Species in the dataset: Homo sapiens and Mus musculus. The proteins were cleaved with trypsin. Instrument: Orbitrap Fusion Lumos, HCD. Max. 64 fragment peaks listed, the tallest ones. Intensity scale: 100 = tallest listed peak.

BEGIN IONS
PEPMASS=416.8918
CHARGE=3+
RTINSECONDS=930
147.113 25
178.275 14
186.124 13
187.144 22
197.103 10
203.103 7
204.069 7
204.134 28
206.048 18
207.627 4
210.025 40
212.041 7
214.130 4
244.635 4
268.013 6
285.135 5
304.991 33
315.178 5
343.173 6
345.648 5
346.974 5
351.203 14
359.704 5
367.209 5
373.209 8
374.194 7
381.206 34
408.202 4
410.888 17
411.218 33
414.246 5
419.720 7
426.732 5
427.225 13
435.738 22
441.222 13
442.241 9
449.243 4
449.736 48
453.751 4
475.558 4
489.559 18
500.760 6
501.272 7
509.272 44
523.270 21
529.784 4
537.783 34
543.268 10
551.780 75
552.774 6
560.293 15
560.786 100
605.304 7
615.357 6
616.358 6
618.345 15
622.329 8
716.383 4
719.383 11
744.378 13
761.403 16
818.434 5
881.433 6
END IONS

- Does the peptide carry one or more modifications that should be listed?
  No reportable modification.

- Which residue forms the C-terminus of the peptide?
  K, lysine.

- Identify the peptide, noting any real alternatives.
  GREVYRHFGK (prob. 99%)

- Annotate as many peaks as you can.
  147.113 (y1) | 186.124 (y2-H2O) | 197.103 (b2-NH3) | 204.134 (y2) | 214.130 (b2) | 244.635 (y4++) | 285.135 (internal HF) | 315.178 (a3) | 343.173 (b3) | 351.203 (y3) | 381.206 (b6++) | 410.888 (precursor-H2O+++) | 411.218 (precursor-NH3+++) | 414.246 (a4) | 441.222 (b7-NH3++) | 442.241 (b4) | 449.736 (b7++) | 453.751 (y7++) | 509.272 (y8-H2O++) | 523.270 (b8++) | 543.268 (b9-NH3++) | 551.780 (b9++) | 605.304 (b5) | 744.378 (b6-NH3) | 761.403 (b6) | 881.433 (b7-NH3)